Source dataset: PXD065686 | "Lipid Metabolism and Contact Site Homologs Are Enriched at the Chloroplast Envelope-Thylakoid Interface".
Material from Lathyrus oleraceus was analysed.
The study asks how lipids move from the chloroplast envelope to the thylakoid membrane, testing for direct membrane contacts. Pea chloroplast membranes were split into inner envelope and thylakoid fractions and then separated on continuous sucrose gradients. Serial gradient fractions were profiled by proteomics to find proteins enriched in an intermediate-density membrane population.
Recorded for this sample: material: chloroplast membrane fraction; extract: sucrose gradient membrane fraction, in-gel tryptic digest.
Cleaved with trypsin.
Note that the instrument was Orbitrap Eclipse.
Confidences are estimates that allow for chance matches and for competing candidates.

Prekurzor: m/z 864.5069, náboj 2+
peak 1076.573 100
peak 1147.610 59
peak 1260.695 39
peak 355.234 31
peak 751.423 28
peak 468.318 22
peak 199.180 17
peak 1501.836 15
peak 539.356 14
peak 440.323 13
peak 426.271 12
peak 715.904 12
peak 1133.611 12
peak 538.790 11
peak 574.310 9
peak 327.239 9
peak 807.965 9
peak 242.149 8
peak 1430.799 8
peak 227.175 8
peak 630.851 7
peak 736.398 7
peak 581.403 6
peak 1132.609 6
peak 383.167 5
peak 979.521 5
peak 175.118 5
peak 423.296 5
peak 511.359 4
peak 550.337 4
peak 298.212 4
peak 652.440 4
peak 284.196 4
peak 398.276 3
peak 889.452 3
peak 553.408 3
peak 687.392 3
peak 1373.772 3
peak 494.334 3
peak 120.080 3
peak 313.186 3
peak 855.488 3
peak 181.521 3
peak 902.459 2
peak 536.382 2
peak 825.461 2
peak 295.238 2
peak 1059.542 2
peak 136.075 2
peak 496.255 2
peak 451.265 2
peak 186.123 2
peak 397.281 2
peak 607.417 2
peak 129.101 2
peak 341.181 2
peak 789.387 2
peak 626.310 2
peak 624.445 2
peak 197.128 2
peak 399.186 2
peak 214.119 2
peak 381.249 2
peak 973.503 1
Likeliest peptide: IIAGLLAPDKGEVYIR
Reliability: firm, 99%
PTMs: none | Calculated monoisotopic mass: 1726.9982 Da | Error: +0.6 ppm | Bond coverage: 12 of 15 | Protein: Protein TRIGALACTOSYLDIACYLGLYCEROL 3 (KIW84_033443, A0A9D4XVZ3) | Measured neutral mass: 1726.999 Da | Order taken from the database: D9-K10, G11-E12, Y14-I15
Fragment annotation:
1076.57 y9
1147.61 y10
1260.70 y11
355.23 b4
751.42 y14 2+
468.32 b5
199.18 a2
1501.84 y14
440.32 a5
715.90 y13 2+
538.79 y9 2+
574.31 y10 2+
327.24 a4
807.97 y15 2+
242.15 int(IAG)
1430.80 y13
227.18 b2
630.85 y11 2+
736.40 y6
581.40 b6
979.52 y8
175.12 y1
550.34 y4
298.21 b3
652.44 b7
284.20 int(GLL)
553.41 a6
687.39 y12 2+
1373.77 y12
1059.54 y9-NH3
136.08 Y immonium
451.27 y3
186.12 int(KG)
341.18 int(PDK)
626.31 int(PDKGEV)
624.45 a7